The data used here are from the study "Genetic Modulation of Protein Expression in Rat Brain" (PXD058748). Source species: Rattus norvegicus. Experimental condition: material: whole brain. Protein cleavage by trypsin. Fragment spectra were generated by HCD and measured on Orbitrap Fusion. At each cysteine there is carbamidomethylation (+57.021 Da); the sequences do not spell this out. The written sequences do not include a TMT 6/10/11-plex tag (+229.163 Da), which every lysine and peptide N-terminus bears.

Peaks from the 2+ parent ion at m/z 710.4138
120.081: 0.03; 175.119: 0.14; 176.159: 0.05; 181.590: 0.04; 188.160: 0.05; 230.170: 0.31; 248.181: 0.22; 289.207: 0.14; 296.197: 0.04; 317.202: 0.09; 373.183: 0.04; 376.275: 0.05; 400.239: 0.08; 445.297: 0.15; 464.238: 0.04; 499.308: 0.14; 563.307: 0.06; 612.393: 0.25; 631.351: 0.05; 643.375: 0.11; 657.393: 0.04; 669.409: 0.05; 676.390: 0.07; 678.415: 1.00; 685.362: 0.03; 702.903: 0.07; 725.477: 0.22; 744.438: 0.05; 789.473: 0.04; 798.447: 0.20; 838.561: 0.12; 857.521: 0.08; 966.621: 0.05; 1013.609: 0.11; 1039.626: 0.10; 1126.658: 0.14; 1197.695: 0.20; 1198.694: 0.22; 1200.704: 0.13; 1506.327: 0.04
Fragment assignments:
175.119: y1+
230.170: tag ion
289.207: a1+
317.202: b1+
373.183: y3-NH3+
400.239: b2-CH4SO+
464.238: b2+
499.308: b3-CH4SO+
563.307: b3+
612.393: b4-CH4SO+
631.351: y5+
676.390: b4+
678.415: parent-CH4SO++
725.477: b5-CH4SO+
744.438: y6+
789.473: b5+
838.561: b6-CH4SO+
857.521: y7+
966.621: b7-CH4SO+
1039.626: y9-CH4SO+
Proposed peptide: SM(ox)VLLLQSQR [confident]
PTMs: oxidation on M2; Mass error: +0.9 ppm; Explained intensity: 61%; Cleavages seen: 6 of 9; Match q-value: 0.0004